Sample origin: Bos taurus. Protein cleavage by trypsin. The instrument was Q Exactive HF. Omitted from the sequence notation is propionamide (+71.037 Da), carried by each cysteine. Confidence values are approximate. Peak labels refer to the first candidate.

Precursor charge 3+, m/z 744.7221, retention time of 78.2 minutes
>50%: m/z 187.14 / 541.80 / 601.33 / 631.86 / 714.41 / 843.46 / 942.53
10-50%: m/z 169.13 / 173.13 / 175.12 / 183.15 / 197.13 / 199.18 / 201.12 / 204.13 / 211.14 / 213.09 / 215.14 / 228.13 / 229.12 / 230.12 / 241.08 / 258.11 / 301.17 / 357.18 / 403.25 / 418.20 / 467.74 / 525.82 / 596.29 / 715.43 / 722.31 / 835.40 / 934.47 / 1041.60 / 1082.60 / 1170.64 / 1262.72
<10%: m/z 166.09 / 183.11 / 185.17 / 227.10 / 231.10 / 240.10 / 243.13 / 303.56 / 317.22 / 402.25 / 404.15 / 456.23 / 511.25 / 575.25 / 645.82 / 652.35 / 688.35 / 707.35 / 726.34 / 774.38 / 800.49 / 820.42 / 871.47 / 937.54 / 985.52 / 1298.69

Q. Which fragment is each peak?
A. 175.12 is y1 +R, 601.33 is y5, 301.17 is y5^2+, 714.41 is y6 +L, 843.46 is y7 +E, 942.53 is y8 +V, 1041.60 is y9 +V, 1170.64 is y10 +E, 1298.69 is y11 +Q, 575.25 is b5, 722.31 is b6 +F, 835.40 is b7 +L, 934.47 is b8 +V, 183.11 is b2-CH4SO, 511.25 is b5-CH4SO, 169.13 is int(PV-CO), 173.13 is int(VT-CO), 183.15 is int(LP-CO), 197.13 is int(PV), 201.12 is int(VT), 211.14 is int(LP), 213.09 is int(TE-H2O), 215.14 is int(EL-CO), 228.13 is int(VQ), 229.12 is int(EV), 230.12 is int(QE-CO), 231.10 is int(TE), 240.10 is int(QE-H2O), 243.13 is int(EL), 258.11 is int(QE), 357.18 is int(VQE)

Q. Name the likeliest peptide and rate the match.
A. VM[Oxidation]QEAFLVQEVVELPVTER (confidence 98%)

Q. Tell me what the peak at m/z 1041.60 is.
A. Peak m/z 1041.60 -> y9: the last 9 residues (VVELPVTER), charge 1+.

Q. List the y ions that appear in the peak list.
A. y1, y5, y6, y7, y8, y9, y10 and y11.